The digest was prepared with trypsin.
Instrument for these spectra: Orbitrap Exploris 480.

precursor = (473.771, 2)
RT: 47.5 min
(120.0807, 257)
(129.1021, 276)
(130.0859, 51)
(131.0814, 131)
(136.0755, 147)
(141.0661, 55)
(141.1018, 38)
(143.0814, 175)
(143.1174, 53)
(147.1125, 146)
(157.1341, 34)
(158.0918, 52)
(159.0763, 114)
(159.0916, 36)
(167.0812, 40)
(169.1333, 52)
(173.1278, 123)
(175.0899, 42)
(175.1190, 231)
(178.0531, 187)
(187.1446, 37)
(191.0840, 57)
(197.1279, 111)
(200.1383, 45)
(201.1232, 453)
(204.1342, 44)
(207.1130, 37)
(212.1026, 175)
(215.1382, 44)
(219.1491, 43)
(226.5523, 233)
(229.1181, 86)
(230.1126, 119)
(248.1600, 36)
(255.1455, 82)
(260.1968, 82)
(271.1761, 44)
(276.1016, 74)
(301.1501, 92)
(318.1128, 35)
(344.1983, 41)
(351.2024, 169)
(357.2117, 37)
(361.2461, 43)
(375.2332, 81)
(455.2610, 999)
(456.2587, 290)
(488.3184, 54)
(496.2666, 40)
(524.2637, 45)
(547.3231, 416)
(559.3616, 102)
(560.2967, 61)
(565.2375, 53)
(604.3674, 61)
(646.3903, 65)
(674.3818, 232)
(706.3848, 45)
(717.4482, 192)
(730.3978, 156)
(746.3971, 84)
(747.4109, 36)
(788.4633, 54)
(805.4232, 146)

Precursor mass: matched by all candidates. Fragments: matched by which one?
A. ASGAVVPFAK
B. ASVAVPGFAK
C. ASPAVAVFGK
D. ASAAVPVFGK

D.

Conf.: firm
Identified fragments:
mz,ion
547.3231,y5
129.1021,y1-H2O
120.0807,Imm-F
212.1026,b3-H2O
351.2024,y3
147.1125,y1
131.0814,a2
230.1126,b3
159.0763,b2
301.1501,b4
646.3903,y6
141.0661,b2-H2O
788.4633,y8
130.0859,y1-NH3
204.1342,y2
344.1983,PVF internal
Probable second peptide in the scan: AAMDAIISR (2+, m/z 474.25): b2 143.0814, y1 175.1190, y3 375.2332, y4 488.3184, y6 674.3818, y7 805.4232